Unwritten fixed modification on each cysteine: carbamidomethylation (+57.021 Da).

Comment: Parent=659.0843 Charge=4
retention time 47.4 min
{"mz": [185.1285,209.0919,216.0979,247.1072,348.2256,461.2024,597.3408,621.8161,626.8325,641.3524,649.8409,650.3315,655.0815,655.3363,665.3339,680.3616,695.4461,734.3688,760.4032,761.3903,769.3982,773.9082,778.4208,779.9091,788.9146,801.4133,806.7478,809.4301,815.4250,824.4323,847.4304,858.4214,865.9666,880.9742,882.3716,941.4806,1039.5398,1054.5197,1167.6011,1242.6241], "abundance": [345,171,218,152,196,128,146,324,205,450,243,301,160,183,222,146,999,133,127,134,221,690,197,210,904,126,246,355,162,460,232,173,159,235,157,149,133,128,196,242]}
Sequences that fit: {"SQEEERPVVIHSPGFYTGRPGYK": "90%"}
PTMs: none | Molecular formula: C118H177N33O36 | Share of listed intensity explained: 21% | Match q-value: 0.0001 | Organism: Mus musculus | Observed mass: 2632.308 Da | Order taken from the database: S1-Q2, E3-V9, P13-F15, T17-K23
Identified fragments:
621.8161 → y11^2+
806.7478 → y21^3+
1242.6241 → y11
665.3339 → y12^2+
216.0979 → b2
778.4208 → y7
1167.6011 → b10
941.4806 → y8
761.3903 → y7-NH3
1054.5197 → b9
760.4032 → y7-H2O

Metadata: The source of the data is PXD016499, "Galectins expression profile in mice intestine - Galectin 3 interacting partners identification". The sample under study is from Mus musculus. Proteolysis: trypsin. Which fragmentation method? HCD.